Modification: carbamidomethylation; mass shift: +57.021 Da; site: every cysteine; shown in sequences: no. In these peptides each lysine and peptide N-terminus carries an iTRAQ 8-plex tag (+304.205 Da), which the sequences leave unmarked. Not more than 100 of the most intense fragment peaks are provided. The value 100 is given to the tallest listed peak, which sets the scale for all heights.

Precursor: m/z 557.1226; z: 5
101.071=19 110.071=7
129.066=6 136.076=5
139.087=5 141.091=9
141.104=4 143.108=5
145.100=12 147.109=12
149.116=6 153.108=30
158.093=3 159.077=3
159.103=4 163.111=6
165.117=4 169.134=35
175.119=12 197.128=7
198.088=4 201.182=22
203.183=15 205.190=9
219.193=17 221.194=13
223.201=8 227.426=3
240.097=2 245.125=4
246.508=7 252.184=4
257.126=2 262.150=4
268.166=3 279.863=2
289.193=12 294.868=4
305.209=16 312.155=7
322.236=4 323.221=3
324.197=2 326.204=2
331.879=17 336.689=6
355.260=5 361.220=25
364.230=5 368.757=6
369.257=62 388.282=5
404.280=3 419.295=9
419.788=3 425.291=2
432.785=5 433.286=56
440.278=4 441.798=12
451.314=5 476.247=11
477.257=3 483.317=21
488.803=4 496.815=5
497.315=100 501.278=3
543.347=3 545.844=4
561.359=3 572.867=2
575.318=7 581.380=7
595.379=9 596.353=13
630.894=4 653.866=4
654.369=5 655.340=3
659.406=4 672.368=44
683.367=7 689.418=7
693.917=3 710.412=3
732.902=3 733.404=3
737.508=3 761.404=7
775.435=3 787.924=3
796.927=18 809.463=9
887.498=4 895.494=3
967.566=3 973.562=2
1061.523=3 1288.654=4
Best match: KQQPVAGSADSKPVDVSR
Match confidence: confident, 99%
Modified residues: only the fixed ones
Mass error: -5.3 ppm
Bond coverage: 15 of 17
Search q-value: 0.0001
Marked peaks:
b3++: 497.315
b1++: 369.257
b2++: 433.286
y6: 672.368
internal-PV-CO: 169.134
y3: 361.220
imm. Q: 101.071
y13++: 796.927
y8++: 596.353
y1: 175.119
y4: 476.247
b5++: 595.379
internal-PV: 197.128
y12++: 761.404
internal-PVD: 312.155
y5: 575.318
y6++: 336.689
internal-AG: 129.066
y9++ isotope: 654.369
b4++: 545.844
y2: 262.150
y9++: 653.866
b7++: 659.406
y2-NH3: 245.125
b6++: 630.894
b3-NH3++: 488.803
b8-H2O++: 693.917
internal-PVA: 268.166
y6-NH3: 655.340
y11++ isotope: 733.404
y13-H2O++: 787.924
b1: 737.508
y1-NH3: 158.093
y11++: 732.902
internal-SA: 159.077
internal-QQ: 257.126

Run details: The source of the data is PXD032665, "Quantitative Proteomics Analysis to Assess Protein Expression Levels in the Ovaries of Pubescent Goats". The sample under study is from Capra hircus. Experimental condition: strain: Anhui white goat; material: ovary; itraq mix: prepubertal and pubertal ovaries. The protein sample was treated with trypsin for digestion. Data acquired on Q Exactive HF.